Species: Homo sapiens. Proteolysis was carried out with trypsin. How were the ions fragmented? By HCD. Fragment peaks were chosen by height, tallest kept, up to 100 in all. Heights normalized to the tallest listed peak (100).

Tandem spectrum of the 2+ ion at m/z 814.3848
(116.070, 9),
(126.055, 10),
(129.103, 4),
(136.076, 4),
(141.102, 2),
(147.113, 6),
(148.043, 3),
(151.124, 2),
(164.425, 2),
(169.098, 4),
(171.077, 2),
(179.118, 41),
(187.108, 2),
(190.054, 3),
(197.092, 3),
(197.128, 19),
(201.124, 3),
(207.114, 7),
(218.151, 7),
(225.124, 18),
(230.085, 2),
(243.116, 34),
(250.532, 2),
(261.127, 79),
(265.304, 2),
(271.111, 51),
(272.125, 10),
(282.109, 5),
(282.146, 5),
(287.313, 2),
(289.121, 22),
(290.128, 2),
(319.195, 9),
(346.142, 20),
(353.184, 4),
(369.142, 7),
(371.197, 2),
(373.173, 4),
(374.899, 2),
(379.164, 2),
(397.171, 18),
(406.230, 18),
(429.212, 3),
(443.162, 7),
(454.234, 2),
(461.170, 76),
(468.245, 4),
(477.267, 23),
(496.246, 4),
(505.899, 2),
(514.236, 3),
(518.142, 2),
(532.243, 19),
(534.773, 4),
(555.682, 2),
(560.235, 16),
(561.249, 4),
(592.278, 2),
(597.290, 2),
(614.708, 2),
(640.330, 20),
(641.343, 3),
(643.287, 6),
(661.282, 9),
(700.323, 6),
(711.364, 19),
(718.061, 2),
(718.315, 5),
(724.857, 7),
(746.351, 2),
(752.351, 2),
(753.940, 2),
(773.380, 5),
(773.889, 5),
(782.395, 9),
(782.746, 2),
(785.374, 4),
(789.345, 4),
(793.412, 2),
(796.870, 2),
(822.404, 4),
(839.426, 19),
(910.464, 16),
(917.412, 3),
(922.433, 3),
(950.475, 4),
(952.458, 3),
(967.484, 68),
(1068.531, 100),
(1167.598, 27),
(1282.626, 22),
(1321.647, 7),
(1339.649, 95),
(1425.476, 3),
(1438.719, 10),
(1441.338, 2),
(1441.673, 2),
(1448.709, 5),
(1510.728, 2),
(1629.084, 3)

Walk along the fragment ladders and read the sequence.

Since the precursor at m/z 814.3848 has charge 2+, its neutral mass is 1626.755 Da.

y series, read from the C-terminus, beginning at water plus a proton (19.018):
y1 147.113: +128.095 = K
y2 218.151: +71.038 = A
y3 319.195: +101.044 = T
y4 406.230: +87.035 = S
y5 477.267: +71.037 = A
y6 640.330: +163.063 = Y
y7 711.364: +71.034 = A
y8 839.426: +128.062 = Q
y9 910.464: +71.038 = A
y10 967.484: +57.020 = G
y11 1068.531: +101.047 = T
y12 1167.598: +99.067 = V
y13 1282.626: +115.028 = D
y14 1339.649: +57.023 = G
y15 1438.719: +99.070 = V
Gap between the last y ion and the whole peptide (MH+): 189.04 = M(+15.99) with the terminal +42.01

b series, read from the N-terminus, beginning at a proton (1.007):
b1 190.054: +189.047 = M(+15.99) with the terminal +42.01
b2 289.121: +99.067 = V
b3 346.142: +57.021 = G
b4 461.170: +115.028 = D
b5 560.235: +99.065 = V
b6 661.282: +101.047 = T
b7 718.315: +57.033 = G
b8 789.345: +71.030 = A
b9 917.412: +128.067 = Q

[+42.0106]-M[+15.9949]VGDVTGAQAYASTAK is the matched peptide, and its calculated mass is 1626.756 Da.

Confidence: high
Peak labels: y1-H2O = 129.103, Imm-Y = 136.076, y1 = 147.113, b1 = 190.054, y2-NH3 = 201.124, y2 = 218.151, b2-CH4SO = 225.124, a2 = 261.127, b2-H2O = 271.111, int(VGD) = 272.125, b3-CH4SO = 282.146, b2 = 289.121, y3 = 319.195, b3 = 346.142, int(GDVT) = 373.173, b4-CH4SO = 397.171, y4 = 406.230, b4-H2O = 443.162, b4 = 461.170, y5 = 477.267, a5 = 532.243, y11++ = 534.773, b5 = 560.235, b6-CH4SO = 597.290, y6 = 640.330, b6 = 661.282, y7 = 711.364, b7 = 718.315, b8 = 789.345, y8-NH3 = 822.404, y8 = 839.426, y9 = 910.464, b9 = 917.412, y10 = 967.484, y11 = 1068.531, y12 = 1167.598, y13 = 1282.626, y14-H2O = 1321.647, y14 = 1339.649, y15 = 1438.719